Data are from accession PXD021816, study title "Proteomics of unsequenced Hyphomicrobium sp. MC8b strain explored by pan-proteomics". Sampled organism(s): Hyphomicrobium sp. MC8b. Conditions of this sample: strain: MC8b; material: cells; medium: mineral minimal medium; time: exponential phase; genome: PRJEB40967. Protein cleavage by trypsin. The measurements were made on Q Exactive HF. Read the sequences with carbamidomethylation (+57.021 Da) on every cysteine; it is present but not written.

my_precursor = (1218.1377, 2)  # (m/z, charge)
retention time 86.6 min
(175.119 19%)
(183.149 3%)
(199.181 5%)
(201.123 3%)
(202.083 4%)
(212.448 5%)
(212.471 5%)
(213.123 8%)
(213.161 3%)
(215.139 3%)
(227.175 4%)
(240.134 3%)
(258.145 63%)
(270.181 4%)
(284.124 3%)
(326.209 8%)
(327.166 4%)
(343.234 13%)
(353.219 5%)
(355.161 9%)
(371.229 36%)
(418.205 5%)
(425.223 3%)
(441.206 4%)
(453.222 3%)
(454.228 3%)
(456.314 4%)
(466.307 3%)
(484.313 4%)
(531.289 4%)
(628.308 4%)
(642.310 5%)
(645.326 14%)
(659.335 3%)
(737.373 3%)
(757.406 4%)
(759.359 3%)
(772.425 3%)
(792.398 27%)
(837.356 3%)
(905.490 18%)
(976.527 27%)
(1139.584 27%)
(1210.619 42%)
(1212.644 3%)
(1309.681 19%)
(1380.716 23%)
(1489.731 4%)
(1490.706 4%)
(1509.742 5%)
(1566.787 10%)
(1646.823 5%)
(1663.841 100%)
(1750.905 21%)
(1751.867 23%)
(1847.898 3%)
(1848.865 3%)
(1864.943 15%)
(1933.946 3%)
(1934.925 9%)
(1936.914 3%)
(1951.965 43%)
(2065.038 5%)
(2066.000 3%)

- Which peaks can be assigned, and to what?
  175.12 y1 +R; 418.21 y3 +QD; 531.29 y4 +L; 645.33 y5 +N; 792.40 y6 +F; 905.49 y7 +I; 976.53 y8 +A; 1139.58 y9 +Y; 1210.62 y10 +A; 1309.68 y11 +V; 1380.72 y12 +A; 1566.79 y14 +GE; 1663.84 y15 +P; 1864.94 y17 +NS; 1951.97 y18 +S; 2065.04 y19 +I; 258.15 b3 +TGV; 371.23 b4 +L; 484.31 b5 +I; 772.43 b8 +SNS; 628.31 y5-NH3; 1646.82 y15-NH3; 1847.90 y17-NH3; 1933.95 y18-H2O; 1934.93 y18-NH3; 240.13 b3-H2O; 353.22 b4-H2O; 466.31 b5-H2O; 343.23 a4; 199.18 internal LI-CO; 201.12 internal IS; 202.08 internal SN; 213.16 internal VL; 227.18 internal LI; 270.18 internal GVL; 284.12 internal PGE; 355.16 internal PGEA; 454.23 internal PGEAV

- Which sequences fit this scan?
  #1 TGVLISNSPGEAVAYAIFNLQDR | high

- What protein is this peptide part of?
  Large ribosomal subunit assembly factor BipA (bipA, A0A1I7NT25, Hyphomicrobium facile), residues 484 to 506.

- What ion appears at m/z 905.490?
  The peak at m/z 905.490 is assigned to y7, which represents the last 7 residues (IFNLQDR), charge 1+.

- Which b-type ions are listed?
  b3, b4, b5 and b8.